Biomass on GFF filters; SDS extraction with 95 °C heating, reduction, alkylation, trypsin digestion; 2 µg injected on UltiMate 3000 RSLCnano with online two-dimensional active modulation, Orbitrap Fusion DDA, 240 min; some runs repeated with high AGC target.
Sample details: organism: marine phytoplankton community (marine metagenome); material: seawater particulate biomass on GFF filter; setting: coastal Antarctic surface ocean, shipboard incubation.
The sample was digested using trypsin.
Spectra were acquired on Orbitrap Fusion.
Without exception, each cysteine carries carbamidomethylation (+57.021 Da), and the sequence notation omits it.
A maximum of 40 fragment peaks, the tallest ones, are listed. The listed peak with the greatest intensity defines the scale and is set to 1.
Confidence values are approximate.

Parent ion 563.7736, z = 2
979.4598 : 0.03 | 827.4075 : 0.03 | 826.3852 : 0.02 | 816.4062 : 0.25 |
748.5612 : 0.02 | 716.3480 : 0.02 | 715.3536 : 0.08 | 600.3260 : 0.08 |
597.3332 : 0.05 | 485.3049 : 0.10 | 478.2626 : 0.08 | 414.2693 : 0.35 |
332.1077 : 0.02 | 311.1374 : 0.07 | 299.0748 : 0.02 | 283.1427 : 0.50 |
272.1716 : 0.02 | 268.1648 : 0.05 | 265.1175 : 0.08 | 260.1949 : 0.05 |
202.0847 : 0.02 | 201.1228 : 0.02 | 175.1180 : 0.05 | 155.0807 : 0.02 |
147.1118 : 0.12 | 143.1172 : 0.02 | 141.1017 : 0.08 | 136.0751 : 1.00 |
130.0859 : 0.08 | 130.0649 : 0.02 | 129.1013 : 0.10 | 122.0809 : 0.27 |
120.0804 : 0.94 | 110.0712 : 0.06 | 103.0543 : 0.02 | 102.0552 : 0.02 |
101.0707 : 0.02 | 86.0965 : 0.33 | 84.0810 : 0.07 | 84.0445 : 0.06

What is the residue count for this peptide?
It contains 10 residues.

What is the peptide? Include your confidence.
* FYTDDAPGLK - firm

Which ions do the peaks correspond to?
84.08: Imm-K-NH3 | 86.10: Imm-L/I | 120.08: Imm-F | 129.10: y1-H2O | 130.09: y1-NH3 | 136.08: Imm-Y | 147.11: y1 | 155.08: int(PG) | 260.19: y2 | 265.12: int(YT) | 268.16: int(PGL) | 283.14: a2 | 311.14: b2 | 332.11: int(TDD) | 414.27: y4 | 485.30: y5 | 600.33: y6 | 715.35: y7 | 816.41: y8 | 979.46: y9